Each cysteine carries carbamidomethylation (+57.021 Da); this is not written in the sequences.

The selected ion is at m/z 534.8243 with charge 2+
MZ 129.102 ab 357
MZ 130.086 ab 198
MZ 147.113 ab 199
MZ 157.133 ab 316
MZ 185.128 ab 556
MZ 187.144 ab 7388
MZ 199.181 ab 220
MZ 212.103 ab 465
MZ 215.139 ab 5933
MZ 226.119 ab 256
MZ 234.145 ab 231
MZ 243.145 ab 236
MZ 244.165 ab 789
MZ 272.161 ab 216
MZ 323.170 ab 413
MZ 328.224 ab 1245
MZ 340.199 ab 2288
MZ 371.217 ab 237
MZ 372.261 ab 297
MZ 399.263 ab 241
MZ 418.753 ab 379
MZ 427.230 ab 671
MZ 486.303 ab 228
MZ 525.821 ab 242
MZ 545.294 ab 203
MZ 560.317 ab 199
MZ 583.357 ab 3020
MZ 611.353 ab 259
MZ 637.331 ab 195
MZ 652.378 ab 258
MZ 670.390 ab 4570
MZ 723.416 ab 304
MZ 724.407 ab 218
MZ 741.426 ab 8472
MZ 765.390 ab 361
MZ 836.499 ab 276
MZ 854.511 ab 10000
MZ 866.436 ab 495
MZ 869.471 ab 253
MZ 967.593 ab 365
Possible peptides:
* TLIASPNKPK | confident
Mods: none; Molecular formula: C48H85N13O14; Precursor error: +0.1 ppm; Bond coverage: 9 of 9; Organism: Trichoplusia ni; Measured neutral mass: 1067.634 Da
Matched peaks:
854.51 → y8
741.43 → y7
187.14 → a2
215.14 → b2
670.39 → y6
583.36 → y5
340.20 → internal PNK
328.22 → b3
244.17 → y2
427.23 → internal SPNK
185.13 → internal IA
212.10 → internal PN
418.75 → y8-H2O(2+)
967.59 → y9
129.10 → y1-H2O
157.13 → internal IA-CO
723.42 → y7-H2O
372.26 → y3
836.50 → y8-H2O
652.38 → y6-H2O
525.82 → prec-H2O(2+)
399.26 → b4
371.22 → y7(2+)
243.15 → internal NK
486.30 → y4
272.16 → internal IAS
147.11 → y1
130.09 → y1-NH3

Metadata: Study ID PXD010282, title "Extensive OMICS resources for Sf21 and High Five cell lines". Organisms in this study: Spodoptera frugiperda and Trichoplusia ni. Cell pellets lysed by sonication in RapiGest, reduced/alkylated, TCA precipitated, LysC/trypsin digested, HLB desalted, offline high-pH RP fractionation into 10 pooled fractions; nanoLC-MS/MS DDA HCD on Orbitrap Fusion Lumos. Conditions of this sample: strain: High Five; material: cells; extract: tryptic peptides, high pH reversed-phase prefractionated; method: MaxQuant Andromeda peak list, HCD FTMS. The enzyme used for digestion was trypsin. Note that fragments of known charge are reported as if singly charged.